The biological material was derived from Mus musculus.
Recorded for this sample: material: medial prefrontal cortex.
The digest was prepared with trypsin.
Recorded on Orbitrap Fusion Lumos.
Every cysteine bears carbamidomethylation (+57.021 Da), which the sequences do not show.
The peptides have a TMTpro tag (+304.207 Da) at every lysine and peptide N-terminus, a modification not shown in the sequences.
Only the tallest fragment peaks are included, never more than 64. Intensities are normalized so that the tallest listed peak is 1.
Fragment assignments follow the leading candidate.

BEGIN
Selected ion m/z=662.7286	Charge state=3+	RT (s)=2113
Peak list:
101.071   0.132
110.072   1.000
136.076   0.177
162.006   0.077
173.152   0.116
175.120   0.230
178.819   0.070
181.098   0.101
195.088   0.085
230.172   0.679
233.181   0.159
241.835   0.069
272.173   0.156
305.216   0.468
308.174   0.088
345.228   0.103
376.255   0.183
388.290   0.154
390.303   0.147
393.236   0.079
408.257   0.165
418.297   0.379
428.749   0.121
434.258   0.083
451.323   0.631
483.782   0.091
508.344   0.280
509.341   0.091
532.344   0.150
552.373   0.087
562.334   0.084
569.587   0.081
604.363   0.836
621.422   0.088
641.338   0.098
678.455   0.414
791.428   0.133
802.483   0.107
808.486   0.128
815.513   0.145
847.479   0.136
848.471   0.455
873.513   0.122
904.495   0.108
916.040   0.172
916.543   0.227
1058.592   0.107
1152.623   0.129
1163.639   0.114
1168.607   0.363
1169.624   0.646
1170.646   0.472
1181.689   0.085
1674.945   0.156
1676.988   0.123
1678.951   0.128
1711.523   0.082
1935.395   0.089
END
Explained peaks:
| m/z | ion |
|---|---|
| 101.071 | Imm-Q |
| 110.072 | Imm-H |
| 305.216 | intact tag |
| 308.174 | int LHG |
| 376.255 | b1+ |
| 408.257 | y5++ |
| 451.323 | y1+ |
| 508.344 | y2+ |
| 604.363 | b3+ |
| 621.422 | y3+ |
| 678.455 | y4+ |
| 802.483 | b5+ |
| 815.513 | y5+ |
| 873.513 | b6+ |
| 1058.592 | b8+ |
ID: ALDPTAGQLHGLGK [0.99]
Theoretical neutral mass: 1985.1555 Da
Matched intensity: 39%
Bonds covered: 10 of 13
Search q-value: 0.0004
Protein: Nuclear pore membrane glycoprotein 210 (Nup210, Q9QY81)
Position in protein: 1259-1272
Taxon: Mus musculus
Neutral mass: 1985.164 Da
Stretches of unproven order: L2-D3, P4-T5, G7-Q8